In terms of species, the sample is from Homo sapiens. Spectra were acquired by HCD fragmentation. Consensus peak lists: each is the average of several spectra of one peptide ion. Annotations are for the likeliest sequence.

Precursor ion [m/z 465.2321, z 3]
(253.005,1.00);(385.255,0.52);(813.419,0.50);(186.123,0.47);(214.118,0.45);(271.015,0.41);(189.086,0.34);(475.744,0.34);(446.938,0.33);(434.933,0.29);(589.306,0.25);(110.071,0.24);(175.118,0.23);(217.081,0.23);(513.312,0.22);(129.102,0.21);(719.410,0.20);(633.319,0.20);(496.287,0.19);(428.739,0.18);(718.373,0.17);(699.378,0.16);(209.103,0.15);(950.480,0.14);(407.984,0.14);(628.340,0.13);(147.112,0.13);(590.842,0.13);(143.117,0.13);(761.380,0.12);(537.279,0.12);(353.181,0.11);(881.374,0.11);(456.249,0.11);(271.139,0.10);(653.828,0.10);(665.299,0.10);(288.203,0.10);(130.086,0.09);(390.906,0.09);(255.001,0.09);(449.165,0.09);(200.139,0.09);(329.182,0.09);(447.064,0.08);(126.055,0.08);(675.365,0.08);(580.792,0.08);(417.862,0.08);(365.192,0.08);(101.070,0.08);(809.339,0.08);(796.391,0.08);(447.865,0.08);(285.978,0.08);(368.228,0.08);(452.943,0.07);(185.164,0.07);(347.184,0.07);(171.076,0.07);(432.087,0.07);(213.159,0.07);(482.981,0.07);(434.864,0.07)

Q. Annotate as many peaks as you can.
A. y3 (385.255), y7 (813.419), a2 (189.086), y8++ (475.744), y10++ (589.306), imm. H (110.071), y1 (175.118), b2 (217.081), y4 (513.312), y4-NH3 (496.287), y6 (699.378), y8 (950.480), y5 (628.340), b8 (881.374), y11++ (653.828), y2 (288.203), y10-NH3++ (580.792), internal-NLH (365.192), imm. Q (101.070), y7-NH3 (796.391), y3-NH3 (368.228)

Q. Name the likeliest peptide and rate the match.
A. SENLHNADQPLR
Posterior probability: 99%

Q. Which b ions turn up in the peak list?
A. b2 and b8.